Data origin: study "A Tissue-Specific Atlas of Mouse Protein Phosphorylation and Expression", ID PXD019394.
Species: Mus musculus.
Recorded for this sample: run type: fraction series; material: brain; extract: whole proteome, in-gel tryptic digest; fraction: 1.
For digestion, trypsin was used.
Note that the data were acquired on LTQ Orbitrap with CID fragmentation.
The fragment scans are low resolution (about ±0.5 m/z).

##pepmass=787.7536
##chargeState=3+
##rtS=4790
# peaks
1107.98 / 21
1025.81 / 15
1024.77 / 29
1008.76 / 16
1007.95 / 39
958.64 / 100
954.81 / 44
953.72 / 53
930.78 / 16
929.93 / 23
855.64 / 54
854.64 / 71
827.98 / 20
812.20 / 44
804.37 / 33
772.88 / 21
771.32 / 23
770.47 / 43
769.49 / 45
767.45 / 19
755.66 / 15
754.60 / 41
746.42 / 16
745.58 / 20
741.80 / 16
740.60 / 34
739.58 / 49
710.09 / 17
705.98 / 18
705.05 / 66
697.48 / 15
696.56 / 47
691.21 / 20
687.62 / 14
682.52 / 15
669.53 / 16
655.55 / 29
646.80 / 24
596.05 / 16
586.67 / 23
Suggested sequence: FSIVGGDRDNEFAVDPILGLVK
Probability: 0.90
Monoisotopic mass: 2360.2376 Da
Precursor error: +0.6 ppm
Bonds covered: 8 of 21
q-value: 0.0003
Protein: Protocadherin Fat 3 (Fat3, Q8BNA6)
Position in protein: 3377-3398
Protein's organism: Mus musculus
Precursor neutral mass: 2360.239 Da
Order not shown by the fragments: F1-S2, V4-G5, G6-E11, P16-K22
Assigned peaks: 586.67 = y11²⁺, 596.05 = b11²⁺, 669.53 = b12²⁺, 705.05 = b13²⁺, 710.09 = y20³⁺, 739.58 = y7, 745.58 = b14-H2O²⁺, 754.60 = b14²⁺, 812.20 = b15²⁺, 854.64 = y8, 929.93 = y17²⁺, 953.72 = y9, 1007.95 = y19²⁺, 1024.77 = y10, 1025.81 = y10 isotope, 1107.98 = y21²⁺ or b21²⁺